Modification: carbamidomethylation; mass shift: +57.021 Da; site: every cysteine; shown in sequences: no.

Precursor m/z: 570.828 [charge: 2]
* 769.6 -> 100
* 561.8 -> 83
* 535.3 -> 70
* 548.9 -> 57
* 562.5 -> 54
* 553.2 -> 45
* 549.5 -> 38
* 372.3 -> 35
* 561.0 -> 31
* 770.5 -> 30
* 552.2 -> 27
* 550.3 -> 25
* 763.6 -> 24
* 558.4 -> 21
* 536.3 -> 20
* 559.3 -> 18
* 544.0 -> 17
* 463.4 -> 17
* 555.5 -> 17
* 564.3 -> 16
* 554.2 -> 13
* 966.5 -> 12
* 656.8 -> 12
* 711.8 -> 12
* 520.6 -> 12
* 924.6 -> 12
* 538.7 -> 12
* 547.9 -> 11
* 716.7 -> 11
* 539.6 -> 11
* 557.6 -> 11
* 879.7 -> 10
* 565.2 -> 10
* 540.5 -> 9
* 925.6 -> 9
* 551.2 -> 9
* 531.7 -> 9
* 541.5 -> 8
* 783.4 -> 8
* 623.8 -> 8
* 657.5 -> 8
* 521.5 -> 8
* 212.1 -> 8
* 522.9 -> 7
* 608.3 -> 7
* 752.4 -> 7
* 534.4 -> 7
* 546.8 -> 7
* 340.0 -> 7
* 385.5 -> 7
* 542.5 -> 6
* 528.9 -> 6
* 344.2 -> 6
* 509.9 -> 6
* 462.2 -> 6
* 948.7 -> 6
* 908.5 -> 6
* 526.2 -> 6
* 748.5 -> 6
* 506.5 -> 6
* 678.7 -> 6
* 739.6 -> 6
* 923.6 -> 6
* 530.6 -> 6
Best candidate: TNRPPLSLSR [likely]; alternatively GTGRGINP[Oxidation]KPK [unlikely]
Ions assigned (first sequence): 769.6: y7, 385.5: y7(2+), 463.4: y8(2+), 520.6: y9(2+), 372.3: b3, 879.7: b8, 966.5: b9, 558.4: y5-NH3, 748.5: b7-H2O, 948.7: b9-H2O, 344.2: a3, 561.8: precursor-H2O(2+), 770.5: y7 iso1

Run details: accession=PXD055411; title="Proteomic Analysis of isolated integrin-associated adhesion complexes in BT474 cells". The material is from Homo sapiens. Source instrument: LTQ FT. MS2 resolution: low (0.5 m/z tolerance).